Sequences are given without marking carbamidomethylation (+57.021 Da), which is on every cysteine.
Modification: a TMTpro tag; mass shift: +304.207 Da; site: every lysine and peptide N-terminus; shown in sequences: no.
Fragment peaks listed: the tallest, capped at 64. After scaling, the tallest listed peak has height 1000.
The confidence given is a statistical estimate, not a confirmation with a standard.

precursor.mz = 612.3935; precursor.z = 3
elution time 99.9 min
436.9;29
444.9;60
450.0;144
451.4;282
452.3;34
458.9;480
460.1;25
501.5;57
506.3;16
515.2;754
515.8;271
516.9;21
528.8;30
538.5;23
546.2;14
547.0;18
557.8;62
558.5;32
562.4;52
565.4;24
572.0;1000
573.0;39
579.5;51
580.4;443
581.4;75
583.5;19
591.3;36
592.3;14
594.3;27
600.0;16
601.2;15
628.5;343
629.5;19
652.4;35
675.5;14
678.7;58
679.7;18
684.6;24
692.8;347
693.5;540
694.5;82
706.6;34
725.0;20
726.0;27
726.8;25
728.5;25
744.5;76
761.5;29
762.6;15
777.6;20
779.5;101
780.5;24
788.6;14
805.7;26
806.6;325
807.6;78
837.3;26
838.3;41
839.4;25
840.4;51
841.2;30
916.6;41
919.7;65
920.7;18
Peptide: FLLTHLLLEK
Assignment confidence: 99%
PTMs: only the fixed ones
Calculated monoisotopic mass: 1834.1577 Da
Mass error: +0.5 ppm
Bond coverage: 8 of 9
Precursor neutral mass: 1834.159 Da
Residues the ladder does not order: F1-L2
Fragment ions:
| m/z | ion |
|---|---|
| 451.4 | y(1)+ |
| 580.4 | y(2)+ |
| 693.5 | y(3)+ |
| 806.6 | y(4)+ |
| 919.7 | y(5)+ |
| 579.5 | y(7)++ |
| 565.4 | b(2)+ |
| 779.5 | b(4)+ |
| 916.6 | b(5)+ |
| 458.9 | b(5)++ |
| 515.2 | b(6)++ |
| 572.0 | b(7)++ |
| 628.5 | b(8)++ |
| 562.4 | y(2)-H2O+ |
| 761.5 | b(4)-H2O+ |
| 450.0 | b(5)-H2O++ |
| 692.8 | b(9)++ or y(9)++ |
| 581.4 | y(2)+ isotope |
| 694.5 | y(3)+ isotope |
| 762.6 | b(4)-H2O+ isotope |
| 780.5 | b(4)+ isotope |
| 807.6 | y(4)+ isotope |
| 920.7 | y(5)+ isotope |

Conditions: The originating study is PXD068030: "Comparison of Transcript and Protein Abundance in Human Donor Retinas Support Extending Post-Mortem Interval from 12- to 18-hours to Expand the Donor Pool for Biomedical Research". Origin (species): Homo sapiens. Sample details: material: retina (macular punch inferior to fovea); mixed in multiplex: post-mortem interval 12 h and 18 h, 7 donors; fraction: high pH fraction 50% acetonitrile. Peptides were produced with trypsin as the protease. Recorded with CID fragmentation (instrument: Orbitrap Eclipse). Expect fragment mass errors of up to 0.5 m/z.